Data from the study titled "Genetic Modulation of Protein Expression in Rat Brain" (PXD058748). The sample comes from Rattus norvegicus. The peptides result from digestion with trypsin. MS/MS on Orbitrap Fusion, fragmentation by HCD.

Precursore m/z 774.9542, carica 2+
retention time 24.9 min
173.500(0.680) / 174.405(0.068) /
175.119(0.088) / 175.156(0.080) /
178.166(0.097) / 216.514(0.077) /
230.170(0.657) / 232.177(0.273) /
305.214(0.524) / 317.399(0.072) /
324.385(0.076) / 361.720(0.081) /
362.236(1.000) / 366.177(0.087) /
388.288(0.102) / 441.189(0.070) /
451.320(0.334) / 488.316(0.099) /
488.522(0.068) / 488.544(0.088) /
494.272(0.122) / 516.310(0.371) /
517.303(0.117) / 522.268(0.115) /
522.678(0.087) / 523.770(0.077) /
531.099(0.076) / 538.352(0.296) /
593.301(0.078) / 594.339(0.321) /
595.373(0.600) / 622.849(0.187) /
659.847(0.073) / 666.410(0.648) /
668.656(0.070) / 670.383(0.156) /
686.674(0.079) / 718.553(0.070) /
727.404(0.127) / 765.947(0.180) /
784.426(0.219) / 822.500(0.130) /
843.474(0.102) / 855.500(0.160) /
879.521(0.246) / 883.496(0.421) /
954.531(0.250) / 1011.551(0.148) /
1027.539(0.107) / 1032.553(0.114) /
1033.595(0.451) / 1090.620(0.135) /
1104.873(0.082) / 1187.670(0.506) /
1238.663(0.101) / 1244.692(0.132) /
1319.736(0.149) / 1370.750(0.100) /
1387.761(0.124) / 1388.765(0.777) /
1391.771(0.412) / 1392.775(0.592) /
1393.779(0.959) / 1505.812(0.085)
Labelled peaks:
- 451.32: y1 +K(tmtpro)
- 538.35: y2 +S
- 595.37: y3 +G
- 666.41: y4 +A
- 822.50: y6 +GV
- 879.52: y7 +G
- 1033.60: y9 +PG
- 517.30: y9^2
- 1090.62: y10 +G
- 1187.67: y11 +P
- 594.34: y11^2
- 362.24: b1 +(tmtpro)-G
- 516.31: b3 +PG
- 670.38: b5 +PG
- 727.40: b6 +G
- 784.43: b7 +G
- 883.50: b8 +V
- 954.53: b9 +A
- 1011.55: b10 +G
- 488.32: a3
- 855.50: a8
- 765.95: parent-H2O^2
- 366.18: internal-PGPGG
- 305.21: cleaved tag
Rank 1: (tmtpro)-GPGPGGGVAGSK(tmtpro) [firm]
Modifications: a TMTpro tag on the N-terminus and a TMTpro tag on K12
Formula: C55[13C]14H115N15[15N]4O20
Bond coverage: 10 of 11
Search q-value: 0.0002
Source protein: ArfGAP with FG repeats 2 (Agfg2, A0A8I6GAX8)
Protein positions: 8-19
Species: Rattus norvegicus
Precursor neutral mass: 1547.894 Da